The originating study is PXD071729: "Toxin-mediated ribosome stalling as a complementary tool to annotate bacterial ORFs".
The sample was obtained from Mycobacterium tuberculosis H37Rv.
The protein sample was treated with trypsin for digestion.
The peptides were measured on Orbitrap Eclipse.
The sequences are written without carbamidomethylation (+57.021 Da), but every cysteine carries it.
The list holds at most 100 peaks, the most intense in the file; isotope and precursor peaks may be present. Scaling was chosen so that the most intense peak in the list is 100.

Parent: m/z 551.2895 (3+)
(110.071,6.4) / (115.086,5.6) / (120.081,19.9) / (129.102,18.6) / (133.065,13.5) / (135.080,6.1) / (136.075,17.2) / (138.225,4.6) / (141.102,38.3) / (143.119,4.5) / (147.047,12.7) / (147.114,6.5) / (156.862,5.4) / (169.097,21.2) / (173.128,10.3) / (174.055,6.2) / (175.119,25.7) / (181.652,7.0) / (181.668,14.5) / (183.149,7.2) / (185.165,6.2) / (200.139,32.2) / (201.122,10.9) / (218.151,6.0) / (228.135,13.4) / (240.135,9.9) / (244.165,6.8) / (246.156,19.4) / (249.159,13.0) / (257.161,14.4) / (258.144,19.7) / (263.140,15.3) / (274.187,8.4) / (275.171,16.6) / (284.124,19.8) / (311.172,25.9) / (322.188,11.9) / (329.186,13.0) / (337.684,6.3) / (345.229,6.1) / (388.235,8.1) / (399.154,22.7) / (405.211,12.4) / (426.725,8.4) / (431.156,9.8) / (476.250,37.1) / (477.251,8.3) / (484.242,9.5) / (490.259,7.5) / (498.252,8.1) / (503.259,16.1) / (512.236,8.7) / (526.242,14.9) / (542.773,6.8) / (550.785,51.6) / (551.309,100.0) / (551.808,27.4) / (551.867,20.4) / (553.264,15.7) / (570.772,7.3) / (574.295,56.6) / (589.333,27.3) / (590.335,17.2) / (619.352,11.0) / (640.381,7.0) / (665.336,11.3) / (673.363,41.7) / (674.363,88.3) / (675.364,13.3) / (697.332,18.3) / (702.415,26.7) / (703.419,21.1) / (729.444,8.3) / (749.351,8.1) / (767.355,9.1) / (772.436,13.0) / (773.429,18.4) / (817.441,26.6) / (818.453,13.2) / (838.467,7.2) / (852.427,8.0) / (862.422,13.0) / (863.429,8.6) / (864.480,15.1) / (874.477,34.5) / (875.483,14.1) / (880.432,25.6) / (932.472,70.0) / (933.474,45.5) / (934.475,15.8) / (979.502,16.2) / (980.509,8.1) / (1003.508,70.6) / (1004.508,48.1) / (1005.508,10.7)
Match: GW(diox)LHPGSIVVADNVR
Reliability: 0.85
Other candidates: something else [0.15]
Molecular formula: C73H114N22O22; Calculated monoisotopic mass: 1650.8478 Da; Mass error: -0.7 ppm; Intensity explained: 18%; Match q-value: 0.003; Protein: Probable O-methyltransferase Rv1703c (Rv1703c, L0TAD5); Location: 174-188; Protein's organism: Mycobacterium tuberculosis; Order not shown by the fragments: G1-H4, P5-S7
Interpreted peaks: imm H = 110.071, y1+ = 175.119, internal GSI-H2O = 240.135, y2-NH3+ = 257.161, internal GSI = 258.144, y2+ = 274.187, y3+ = 388.235, b9++ = 490.259, y4+ = 503.259, b4+ = 526.242, y5+ = 574.295, y6+ = 673.363, b7+ = 767.355, y7+ = 772.436, b8-H2O+ = 862.422, b8-H2O+ M+1 = 863.429, b8+ = 880.432, b9+ = 979.502, b9+ M+1 = 980.509